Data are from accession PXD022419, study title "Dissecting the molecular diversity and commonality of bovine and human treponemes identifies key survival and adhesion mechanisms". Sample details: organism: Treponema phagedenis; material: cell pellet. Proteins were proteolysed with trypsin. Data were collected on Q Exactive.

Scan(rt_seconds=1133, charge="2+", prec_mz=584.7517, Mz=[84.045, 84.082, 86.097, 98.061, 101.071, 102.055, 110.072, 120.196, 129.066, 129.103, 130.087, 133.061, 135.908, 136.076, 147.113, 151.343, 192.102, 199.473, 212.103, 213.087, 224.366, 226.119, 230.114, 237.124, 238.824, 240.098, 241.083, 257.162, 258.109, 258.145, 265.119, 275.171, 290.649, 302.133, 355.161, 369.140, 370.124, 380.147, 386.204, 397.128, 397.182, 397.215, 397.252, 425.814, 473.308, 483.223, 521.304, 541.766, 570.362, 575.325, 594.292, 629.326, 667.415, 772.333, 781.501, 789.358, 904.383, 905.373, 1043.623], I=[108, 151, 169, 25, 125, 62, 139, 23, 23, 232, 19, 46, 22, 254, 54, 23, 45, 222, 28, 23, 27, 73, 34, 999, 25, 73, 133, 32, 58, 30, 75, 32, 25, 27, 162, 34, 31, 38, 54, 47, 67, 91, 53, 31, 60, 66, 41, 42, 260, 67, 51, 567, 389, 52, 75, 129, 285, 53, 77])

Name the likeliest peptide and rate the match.
TYDC(cam)PQEQK, 99%

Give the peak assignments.
84.045 (E-H2O immonium) | 84.082 (K-NH3 immonium) | 101.071 (Q immonium) | 102.055 (E immonium) | 129.103 (y1-H2O) | 130.087 (y1-NH3) | 136.076 (Y immonium) | 147.113 (y1) | 226.119 (int(PQ)) | 230.114 (int(QE-CO)) | 237.124 (a2) | 240.098 (int(QE-H2O)) | 257.162 (y2-H2O) | 258.109 (int(QE)) | 258.145 (y2-NH3) | 265.119 (b2) | 275.171 (y2) | 355.161 (int(PQE)) | 380.147 (b3) | 386.204 (y3-H2O) | 483.223 (int(PQEQ)) | 629.326 (y5) | 772.333 (y6-NH3) | 789.358 (y6) | 904.383 (y7)

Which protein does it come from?
DUF4097 domain-containing protein (FUT82_13025, A0AAE6IUY7, Treponema phagedenis), residues 170 to 178.

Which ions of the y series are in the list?
y1, y2, y5, y6 and y7.

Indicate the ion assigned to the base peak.
For m/z 237.124, the assignment is a2: the first 2 residues (TY), charge 1+, minus CO.

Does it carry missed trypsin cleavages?
The peptide contains none.